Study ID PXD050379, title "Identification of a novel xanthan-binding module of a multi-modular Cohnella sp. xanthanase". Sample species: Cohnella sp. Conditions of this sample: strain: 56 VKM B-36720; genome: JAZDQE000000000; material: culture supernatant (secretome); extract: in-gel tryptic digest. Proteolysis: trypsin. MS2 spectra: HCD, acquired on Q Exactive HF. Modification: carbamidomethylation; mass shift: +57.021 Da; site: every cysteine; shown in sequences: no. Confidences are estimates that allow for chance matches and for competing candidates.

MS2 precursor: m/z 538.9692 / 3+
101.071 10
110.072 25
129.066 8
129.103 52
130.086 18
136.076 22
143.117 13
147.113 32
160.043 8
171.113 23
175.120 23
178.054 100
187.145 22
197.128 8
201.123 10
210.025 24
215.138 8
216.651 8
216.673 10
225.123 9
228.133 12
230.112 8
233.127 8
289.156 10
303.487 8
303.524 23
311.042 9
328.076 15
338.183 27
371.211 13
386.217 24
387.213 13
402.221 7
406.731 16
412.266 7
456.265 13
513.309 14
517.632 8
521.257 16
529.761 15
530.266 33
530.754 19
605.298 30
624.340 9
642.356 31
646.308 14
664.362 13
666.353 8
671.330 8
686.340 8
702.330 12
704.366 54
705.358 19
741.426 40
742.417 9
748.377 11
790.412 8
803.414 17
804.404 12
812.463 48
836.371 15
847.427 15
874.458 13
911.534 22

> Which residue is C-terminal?
That is lysine (K).

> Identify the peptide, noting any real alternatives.
1. M[Oxidation]DKTIVVAVETHKK (prob. 99%)

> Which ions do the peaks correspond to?
110.072 = imm. H; 129.103 = y1-H2O; 130.086 = y1-NH3; 147.113 = y1; 371.211 = y6^2; 402.221 = b7^2; 406.731 = y7^2; 412.266 = y3; 456.265 = y8^2; 513.309 = y4; 517.632 = precursor-CH4SO^3; 605.298 = b5; 624.340 = y5-H2O; 642.356 = y5; 704.366 = b6; 741.426 = y6; 812.463 = y7; 874.458 = b8; 911.534 = y8

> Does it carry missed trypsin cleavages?
Number missed: 2, directly after K3 and K13.